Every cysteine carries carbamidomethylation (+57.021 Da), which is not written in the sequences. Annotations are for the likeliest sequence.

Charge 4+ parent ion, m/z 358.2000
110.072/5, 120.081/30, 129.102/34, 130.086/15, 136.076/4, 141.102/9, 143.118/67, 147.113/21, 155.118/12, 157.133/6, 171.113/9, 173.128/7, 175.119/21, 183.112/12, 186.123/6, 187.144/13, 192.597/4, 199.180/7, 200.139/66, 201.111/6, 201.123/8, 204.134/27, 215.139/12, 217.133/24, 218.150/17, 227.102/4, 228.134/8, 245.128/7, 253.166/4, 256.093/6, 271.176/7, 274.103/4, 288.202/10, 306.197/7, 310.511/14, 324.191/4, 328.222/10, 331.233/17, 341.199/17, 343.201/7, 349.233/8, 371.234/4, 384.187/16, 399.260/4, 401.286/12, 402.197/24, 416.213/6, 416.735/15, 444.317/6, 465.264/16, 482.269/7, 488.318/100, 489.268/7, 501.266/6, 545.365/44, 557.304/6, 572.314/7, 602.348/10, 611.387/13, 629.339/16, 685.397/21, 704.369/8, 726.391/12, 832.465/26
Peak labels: 147.11 y1 +K | 204.13 y2 +G | 416.21 y4 +PD | 572.31 y5 +R | 685.40 y6 +L | 343.20 y6 2+ | 832.47 y7 +F | 416.74 y7 2+ | 465.26 y8 2+ +P | 310.51 y8 3+ | 402.20 b4 | 501.27 b5 +V | 129.10 y1-H2O | 130.09 y1-NH3 | 186.12 y2-H2O | 227.10 b2-NH3 | 384.19 b4-H2O | 192.60 b4-H2O 2+ | 256.09 int(N[+0.9840]GT-H2O) | 274.10 int(N[+0.9840]GT) | 482.27 int(LRPD) | 726.39 int(PFLRPD) | 120.08 imm(F)
Sequences that fit:
1. KN[+0.9840]GTVPFLRPDGK - near certain, 98%
Explained intensity: 34%
Backbone bonds with an ion: 8 of 12
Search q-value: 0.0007

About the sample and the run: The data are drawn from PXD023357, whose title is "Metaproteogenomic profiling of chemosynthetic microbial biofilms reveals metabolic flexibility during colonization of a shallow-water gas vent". Proteins were cut into peptides with trypsin.